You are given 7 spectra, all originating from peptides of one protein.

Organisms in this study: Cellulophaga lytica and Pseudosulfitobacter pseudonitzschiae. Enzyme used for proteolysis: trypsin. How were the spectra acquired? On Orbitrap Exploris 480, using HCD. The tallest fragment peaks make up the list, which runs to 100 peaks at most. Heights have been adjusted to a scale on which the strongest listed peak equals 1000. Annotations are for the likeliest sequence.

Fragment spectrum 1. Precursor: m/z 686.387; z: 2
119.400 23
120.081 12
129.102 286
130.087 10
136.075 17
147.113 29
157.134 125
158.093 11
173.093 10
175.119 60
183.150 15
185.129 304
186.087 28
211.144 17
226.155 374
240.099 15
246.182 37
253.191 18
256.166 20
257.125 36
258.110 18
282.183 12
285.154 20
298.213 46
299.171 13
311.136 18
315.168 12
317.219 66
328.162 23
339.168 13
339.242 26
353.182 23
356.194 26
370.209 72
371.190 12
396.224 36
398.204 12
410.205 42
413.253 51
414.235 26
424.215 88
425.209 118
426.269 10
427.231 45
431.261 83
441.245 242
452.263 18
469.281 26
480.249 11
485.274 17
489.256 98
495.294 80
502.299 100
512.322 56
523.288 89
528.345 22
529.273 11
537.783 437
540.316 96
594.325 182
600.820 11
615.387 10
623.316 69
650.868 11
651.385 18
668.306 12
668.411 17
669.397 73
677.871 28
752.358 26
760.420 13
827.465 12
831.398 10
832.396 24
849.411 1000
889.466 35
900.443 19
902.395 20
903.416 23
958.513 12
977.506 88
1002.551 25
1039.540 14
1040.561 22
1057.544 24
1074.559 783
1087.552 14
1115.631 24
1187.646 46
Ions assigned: 175.119 [y1], 623.316 [y5], 752.358 [y6], 849.411 [y7], 425.209 [y7 2+], 977.506 [y8], 489.256 [y8 2+], 1074.559 [y9], 537.783 [y9 2+], 1187.646 [y10], 594.325 [y10 2+], 650.868 [y11 2+], 185.129 [b2], 298.213 [b3], 485.274 [b9 2+], 158.093 [y1-NH3], 831.398 [y7-H2O], 480.249 [y8-H2O 2+], 529.273 [y9-NH3 2+], 157.134 [a2], 677.871 [precursor-NH3 2+], 183.150 [int LP-CO], 211.144 [int LP], 226.155 [int PK], 339.242 [int LPK], 136.075 [immonium Y]
Proposed peptide: ALLPKPEGYVER [99%]

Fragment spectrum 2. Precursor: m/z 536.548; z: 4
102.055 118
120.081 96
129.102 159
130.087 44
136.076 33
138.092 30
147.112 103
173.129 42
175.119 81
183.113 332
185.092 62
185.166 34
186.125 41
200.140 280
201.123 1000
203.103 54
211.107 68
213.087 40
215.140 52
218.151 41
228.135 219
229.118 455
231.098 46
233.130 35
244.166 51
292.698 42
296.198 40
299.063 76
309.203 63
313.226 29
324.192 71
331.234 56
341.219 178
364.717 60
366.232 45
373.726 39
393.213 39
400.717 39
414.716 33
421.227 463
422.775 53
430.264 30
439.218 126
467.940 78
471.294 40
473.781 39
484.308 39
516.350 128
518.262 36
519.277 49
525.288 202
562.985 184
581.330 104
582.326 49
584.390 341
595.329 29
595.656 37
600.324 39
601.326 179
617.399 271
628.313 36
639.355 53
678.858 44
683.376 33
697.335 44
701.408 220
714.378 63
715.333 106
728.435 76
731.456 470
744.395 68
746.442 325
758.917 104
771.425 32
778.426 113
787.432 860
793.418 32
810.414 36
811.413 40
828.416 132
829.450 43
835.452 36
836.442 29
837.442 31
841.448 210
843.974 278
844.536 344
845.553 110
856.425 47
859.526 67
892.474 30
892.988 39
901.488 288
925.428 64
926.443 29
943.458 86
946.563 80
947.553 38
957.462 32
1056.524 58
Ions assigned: 147.112 [y1], 218.151 [y2], 331.234 [y3], 516.350 [y5], 617.399 [y6], 309.203 [y6 2+], 746.442 [y7], 373.726 [y7 2+], 859.526 [y8], 430.264 [y8 2+], 946.563 [y9], 473.781 [y9 2+], 701.408 [y13 2+], 467.940 [y13 3+], 758.917 [y14 2+], 787.432 [y15 2+], 525.288 [y15 3+], 843.974 [y16 2+], 562.985 [y16 3+], 901.488 [y17 2+], 601.326 [y17 3+], 229.118 [b2], 129.102 [y1-H2O], 130.087 [y1-NH3], 200.140 [y2-H2O], 313.226 [y3-H2O], 728.435 [y7-H2O], 364.717 [y7-H2O 2+], 778.426 [y15-H2O 2+], 835.452 [y16-NH3 2+], 892.474 [y17-H2O 2+], 211.107 [b2-H2O], 324.192 [b3-H2O], 439.218 [b4-H2O], 102.055 [a1], 201.123 [a2], 186.125 [int GK], 203.103 [int ET-CO], 213.087 [int ET-H2O], 231.098 [int ET]
Proposed peptide: EVIDLGDGREISIETGKLAK [99%]

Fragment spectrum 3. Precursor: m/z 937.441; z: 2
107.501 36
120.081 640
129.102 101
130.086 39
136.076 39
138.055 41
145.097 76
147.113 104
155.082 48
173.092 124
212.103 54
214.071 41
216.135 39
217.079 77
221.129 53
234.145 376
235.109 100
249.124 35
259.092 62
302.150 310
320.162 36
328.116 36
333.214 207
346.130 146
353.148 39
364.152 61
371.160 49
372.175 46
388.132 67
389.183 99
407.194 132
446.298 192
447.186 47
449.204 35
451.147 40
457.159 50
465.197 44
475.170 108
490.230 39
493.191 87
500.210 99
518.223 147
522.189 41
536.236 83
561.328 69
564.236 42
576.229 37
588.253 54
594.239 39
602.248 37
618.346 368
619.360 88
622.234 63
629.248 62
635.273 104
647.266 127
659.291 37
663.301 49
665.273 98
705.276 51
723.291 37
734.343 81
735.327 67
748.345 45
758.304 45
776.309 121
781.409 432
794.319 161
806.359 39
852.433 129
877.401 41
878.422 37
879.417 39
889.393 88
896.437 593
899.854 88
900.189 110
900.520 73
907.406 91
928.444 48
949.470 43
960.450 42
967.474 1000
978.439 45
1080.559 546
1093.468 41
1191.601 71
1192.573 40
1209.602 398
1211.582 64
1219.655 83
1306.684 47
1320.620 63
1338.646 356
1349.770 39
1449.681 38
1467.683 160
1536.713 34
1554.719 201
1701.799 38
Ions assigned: 147.113 [y1], 234.145 [y2], 333.214 [y3], 446.298 [y4], 561.328 [y5], 618.346 [y6], 781.409 [y7], 896.437 [y8], 967.474 [y9], 1080.559 [y10], 1209.602 [y11], 1338.646 [y12], 1467.683 [y13], 734.343 [y13 2+], 1554.719 [y14], 1701.799 [y15], 173.092 [b2], 320.162 [b3], 407.194 [b4], 536.236 [b5], 665.273 [b6], 794.319 [b7], 907.406 [b8], 978.439 [b9], 1093.468 [b10], 129.102 [y1-H2O], 130.086 [y1-NH3], 216.135 [y2-H2O], 878.422 [y8-H2O], 879.417 [y8-NH3], 949.470 [y9-H2O], 1191.601 [y11-H2O], 1192.573 [y11-NH3], 1449.681 [y13-H2O], 1536.713 [y14-H2O], 155.082 [b2-H2O], 302.150 [b3-H2O], 389.183 [b4-H2O], 518.223 [b5-H2O], 647.266 [b6-H2O], 776.309 [b7-H2O], 889.393 [b8-H2O], 145.097 [a2], 221.129 [int TF-CO], 235.109 [int FS], 249.124 [int TF], 259.092 [int EE], 364.152 [int FSE], 372.175 [int EEL], 388.132 [int EEE], 449.204 [int YGDL], 451.147 [int DYGD], 465.197 [int TFSE], 475.170 [int SEEE], 493.191 [int FSEE], 120.081 [immonium F], 136.076 [immonium Y]
Proposed peptide: ATFSEEELADYGDLVSK [99%]

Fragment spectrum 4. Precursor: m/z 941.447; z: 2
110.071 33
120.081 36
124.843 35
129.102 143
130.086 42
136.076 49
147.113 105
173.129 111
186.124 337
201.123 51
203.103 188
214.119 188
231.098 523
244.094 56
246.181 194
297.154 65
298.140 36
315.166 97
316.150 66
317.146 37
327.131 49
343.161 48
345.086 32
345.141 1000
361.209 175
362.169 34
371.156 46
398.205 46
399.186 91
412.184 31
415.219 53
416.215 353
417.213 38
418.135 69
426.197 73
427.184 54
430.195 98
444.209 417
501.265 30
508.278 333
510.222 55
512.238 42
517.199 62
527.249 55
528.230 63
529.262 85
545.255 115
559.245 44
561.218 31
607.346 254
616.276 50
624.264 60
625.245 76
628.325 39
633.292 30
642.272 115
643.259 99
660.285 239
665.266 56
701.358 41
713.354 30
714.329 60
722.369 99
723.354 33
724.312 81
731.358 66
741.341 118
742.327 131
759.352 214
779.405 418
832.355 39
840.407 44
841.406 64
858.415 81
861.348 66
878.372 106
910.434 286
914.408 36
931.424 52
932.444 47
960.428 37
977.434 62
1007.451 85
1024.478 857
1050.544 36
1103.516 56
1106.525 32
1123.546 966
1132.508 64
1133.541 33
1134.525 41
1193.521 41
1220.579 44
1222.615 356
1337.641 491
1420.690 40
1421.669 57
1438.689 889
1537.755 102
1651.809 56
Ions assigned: 147.113 [y1], 246.181 [y2], 361.209 [y3], 508.278 [y4], 607.346 [y5], 722.369 [y6], 910.434 [y8], 1024.478 [y9], 1123.546 [y10], 1222.615 [y11], 1337.641 [y12], 1438.689 [y13], 1537.755 [y14], 1651.809 [y15], 231.098 [b2], 345.141 [b3], 444.209 [b4], 545.255 [b5], 660.285 [b6], 759.352 [b7], 858.415 [b8], 129.102 [y1-H2O], 130.086 [y1-NH3], 1007.451 [y9-NH3], 1106.525 [y10-NH3], 1420.690 [y13-H2O], 1421.669 [y13-NH3], 327.131 [b3-H2O], 426.197 [b4-H2O], 427.184 [b4-NH3], 527.249 [b5-H2O], 528.230 [b5-NH3], 642.272 [b6-H2O], 643.259 [b6-NH3], 741.341 [b7-H2O], 742.327 [b7-NH3], 840.407 [b8-H2O], 203.103 [a2], 317.146 [a3], 416.215 [a4], 731.358 [a7], 932.444 [precursor-H2O 2+], 173.129 [int VT-CO], 186.124 [int NV-CO], 201.123 [int VT], 214.119 [int NV], 244.094 [int EN], 297.154 [int NVT-H2O], 298.140 [int VTD-H2O], 315.166 [int NVT], 316.150 [int VTD], 343.161 [int ENV], 362.169 [int DVF], 415.219 [int VTDV], 430.195 [int NVTD], 120.081 [immonium F]
Proposed peptide: TENVTDVVNMGDVFDVK [99%]

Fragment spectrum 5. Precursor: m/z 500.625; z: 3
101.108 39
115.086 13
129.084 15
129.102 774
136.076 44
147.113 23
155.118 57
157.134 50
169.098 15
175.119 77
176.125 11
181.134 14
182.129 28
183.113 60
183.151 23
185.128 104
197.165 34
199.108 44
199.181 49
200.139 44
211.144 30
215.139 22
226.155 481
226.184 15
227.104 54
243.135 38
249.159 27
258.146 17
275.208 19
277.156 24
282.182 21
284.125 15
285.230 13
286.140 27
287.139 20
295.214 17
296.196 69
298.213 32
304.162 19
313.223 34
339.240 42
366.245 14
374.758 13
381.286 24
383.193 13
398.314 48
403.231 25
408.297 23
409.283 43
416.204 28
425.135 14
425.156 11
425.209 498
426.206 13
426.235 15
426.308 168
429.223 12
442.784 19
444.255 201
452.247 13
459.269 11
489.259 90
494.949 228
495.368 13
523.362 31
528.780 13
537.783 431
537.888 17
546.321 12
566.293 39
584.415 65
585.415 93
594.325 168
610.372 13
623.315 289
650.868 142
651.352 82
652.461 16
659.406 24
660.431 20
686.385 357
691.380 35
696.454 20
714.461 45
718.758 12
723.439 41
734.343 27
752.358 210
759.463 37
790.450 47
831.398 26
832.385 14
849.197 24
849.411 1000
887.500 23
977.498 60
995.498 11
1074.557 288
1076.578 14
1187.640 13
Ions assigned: 175.119 [y1], 304.162 [y2], 403.231 [y3], 566.293 [y4], 623.315 [y5], 752.358 [y6], 849.411 [y7], 425.209 [y7 2+], 977.498 [y8], 489.259 [y8 2+], 1074.557 [y9], 537.783 [y9 2+], 1187.640 [y10], 594.325 [y10 2+], 650.868 [y11 2+], 686.385 [y12 2+], 200.139 [b2], 313.223 [b3], 426.308 [b4], 523.362 [b5], 374.758 [b7 2+], 287.139 [y2-NH3], 734.343 [y6-H2O], 831.398 [y7-H2O], 832.385 [y7-NH3], 416.204 [y7-H2O 2+], 528.780 [y9-H2O 2+], 182.129 [b2-H2O], 183.113 [b2-NH3], 295.214 [b3-H2O], 296.196 [b3-NH3], 408.297 [b4-H2O], 409.283 [b4-NH3], 366.245 [b7-NH3 2+], 101.108 [a1], 285.230 [a3], 398.314 [a4], 495.368 [a5], 494.949 [precursor-NH3 3+], 157.134 [int AL-CO], 183.151 [int LP-CO], 185.128 [int AL], 199.108 [int PE-CO], 211.144 [int LP], 226.155 [int PK], 227.104 [int PE], 284.125 [int PEG], 298.213 [int ALL], 339.240 [int LPK], 452.247 [int PKPE], 136.076 [immonium Y], 176.125 [y1 M+1]
Proposed peptide: KALLPKPEGYVER [99%]

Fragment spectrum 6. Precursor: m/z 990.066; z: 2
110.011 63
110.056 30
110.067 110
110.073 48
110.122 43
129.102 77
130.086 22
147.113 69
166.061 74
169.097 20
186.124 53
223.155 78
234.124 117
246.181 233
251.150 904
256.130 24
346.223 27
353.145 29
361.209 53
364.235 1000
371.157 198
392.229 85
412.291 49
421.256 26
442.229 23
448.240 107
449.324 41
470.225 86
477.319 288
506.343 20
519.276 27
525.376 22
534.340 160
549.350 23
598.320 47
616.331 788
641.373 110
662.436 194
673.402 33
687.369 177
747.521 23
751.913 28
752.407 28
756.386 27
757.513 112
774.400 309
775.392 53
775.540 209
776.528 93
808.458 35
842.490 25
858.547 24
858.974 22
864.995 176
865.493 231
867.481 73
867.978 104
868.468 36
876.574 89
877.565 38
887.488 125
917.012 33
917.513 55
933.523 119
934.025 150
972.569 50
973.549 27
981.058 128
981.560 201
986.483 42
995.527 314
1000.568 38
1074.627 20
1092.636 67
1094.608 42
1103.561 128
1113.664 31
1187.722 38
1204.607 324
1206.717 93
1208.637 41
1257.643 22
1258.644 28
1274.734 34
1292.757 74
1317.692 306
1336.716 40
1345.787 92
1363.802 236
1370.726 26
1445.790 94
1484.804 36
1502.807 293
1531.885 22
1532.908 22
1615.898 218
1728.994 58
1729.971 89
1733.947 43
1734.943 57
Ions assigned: 147.113 [y1], 246.181 [y2], 361.209 [y3], 448.240 [y4], 519.276 [y5], 616.331 [y6], 687.369 [y7], 774.400 [y8], 887.488 [y9], 1103.561 [y11], 1204.607 [y12], 1317.692 [y13], 1445.790 [y14], 1502.807 [y15], 751.913 [y15 2+], 1615.898 [y16], 808.458 [y16 2+], 864.995 [y17 2+], 933.523 [y18 2+], 251.150 [b2], 364.235 [b3], 477.319 [b4], 534.340 [b5], 662.436 [b6], 876.574 [b8], 1092.636 [b10], 1292.757 [b12], 1363.802 [b13], 1531.885 [b15], 1733.947 [b17], 867.481 [b17 2+], 917.012 [b18 2+], 129.102 [y1-H2O], 130.086 [y1-NH3], 598.320 [y6-H2O], 756.386 [y8-H2O], 1484.804 [y15-H2O], 346.223 [b3-H2O], 757.513 [b7-H2O], 1074.627 [b10-H2O], 1187.722 [b11-H2O], 1345.787 [b13-H2O], 673.402 [b13-H2O 2+], 223.155 [a2], 449.324 [a4], 506.343 [a5], 981.058 [precursor-H2O 2+], 981.560 [precursor-NH3 2+], 169.097 [int AP], 186.124 [int GK], 256.130 [int SAP], 371.157 [int PASD], 412.291 [int ILGK], 421.256 [int HILG], 470.225 [int PASDV], 110.073 [immonium H], 865.493 [y17 2+ M+1], 867.978 [b17 2+ M+1], 917.513 [b18 2+ M+1], 934.025 [y18 2+ M+1], 1734.943 [b17 M+1]
Proposed peptide: LHILGKLTDTISAPASDVK [99%]
Apparently also in the isolation window: VSEESLQNVPAADPANALR (2+), giving 641.373 [y6], 986.483 [b9], 995.527 [y10], 1208.637 [y12]

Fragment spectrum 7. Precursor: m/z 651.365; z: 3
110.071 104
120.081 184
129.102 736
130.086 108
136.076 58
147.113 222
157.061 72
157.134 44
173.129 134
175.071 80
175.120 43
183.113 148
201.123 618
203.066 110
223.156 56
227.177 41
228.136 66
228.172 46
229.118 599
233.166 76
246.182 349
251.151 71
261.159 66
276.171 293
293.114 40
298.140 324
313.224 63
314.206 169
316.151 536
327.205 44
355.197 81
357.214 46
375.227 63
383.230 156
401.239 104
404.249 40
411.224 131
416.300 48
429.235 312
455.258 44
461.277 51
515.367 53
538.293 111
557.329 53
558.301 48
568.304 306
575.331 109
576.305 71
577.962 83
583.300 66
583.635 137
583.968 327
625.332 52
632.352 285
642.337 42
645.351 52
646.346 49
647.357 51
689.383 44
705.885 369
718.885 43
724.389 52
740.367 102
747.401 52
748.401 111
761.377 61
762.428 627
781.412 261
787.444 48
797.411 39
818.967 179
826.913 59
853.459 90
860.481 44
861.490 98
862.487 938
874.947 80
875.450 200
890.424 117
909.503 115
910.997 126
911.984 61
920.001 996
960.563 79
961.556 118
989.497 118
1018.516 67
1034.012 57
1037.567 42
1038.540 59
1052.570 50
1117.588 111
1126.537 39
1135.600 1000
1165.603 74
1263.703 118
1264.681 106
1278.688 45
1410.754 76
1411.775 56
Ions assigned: 147.113 [y1], 246.182 [y2], 375.227 [y3], 538.293 [y4], 724.389 [y6], 781.412 [y7], 909.503 [y8], 455.258 [y8 2+], 1038.540 [y9], 1135.600 [y10], 568.304 [y10 2+], 1263.703 [y11], 632.352 [y11 2+], 1410.754 [y12], 705.885 [y12 2+], 762.428 [y13 2+], 818.967 [y14 2+], 862.487 [y15 2+], 920.001 [y16 2+], 229.118 [b2], 316.151 [b3], 429.235 [b4], 689.383 [b6], 129.102 [y1-H2O], 130.086 [y1-NH3], 228.172 [y2-H2O], 357.214 [y3-H2O], 1117.588 [y10-H2O], 910.997 [y16-H2O 2+], 298.140 [b3-H2O], 411.224 [b4-H2O], 201.123 [a2], 401.239 [a4], 175.071 [int DS-CO], 203.066 [int DS], 227.177 [int LL], 233.166 [int LF-CO], 261.159 [int LF], 276.171 [int FK], 293.114 [int YE], 314.206 [int SLL], 355.197 [int KPE], 461.277 [int SLLF], 120.081 [immonium F], 136.076 [immonium Y]
Proposed peptide: IDSLLFKPEKGSVYEVK [99%]

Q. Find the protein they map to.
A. Polyribonucleotide nucleotidyltransferase (pnp, F0RB86, Cellulophaga lytica).

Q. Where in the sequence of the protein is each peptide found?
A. EVIDLGDGREISIETGKLAK (8-27), ATFSEEELADYGDLVSK (282-298), LHILGKLTDTISAPASDVK (534-552), IDSLLFKPEKGSVYEVK (620-636), TENVTDVVNMGDVFDVK (669-685), KALLPKPEGYVER (701-713), ALLPKPEGYVER (702-713).

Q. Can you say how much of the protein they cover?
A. 103/747 residues (14%).